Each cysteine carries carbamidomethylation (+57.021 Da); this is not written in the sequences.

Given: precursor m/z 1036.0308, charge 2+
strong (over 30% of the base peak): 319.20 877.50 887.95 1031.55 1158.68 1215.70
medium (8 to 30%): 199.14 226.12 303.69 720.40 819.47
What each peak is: 720.40 y6 | 819.47 y7 +V | 1031.55 y9 +PD | 887.95 y16++ | 226.12 b2 +PQ
Interpretation: PQAPGPYESLPDVPSFTLR - 90%
Modified residues: none
Elemental formula: C95H143N23O29
Theoretical neutral mass: 2070.0422 Da
Backbone bonds with an ion: 5 of 18
From protein: Phosphatidylethanolamine-binding protein (RAM_47020, A0A9R0P7W6)
Protein's organism: Amycolatopsis mediterranei
Neutral mass: 2070.047 Da
Order not fixed by the main ion series: P1-Q2, P4-L10, P11-D12, P14-R19

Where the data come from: Source organism: Amycolatopsis mediterranei S699. Experimental condition: material: cells. The protease used was trypsin. Measured on Q Exactive.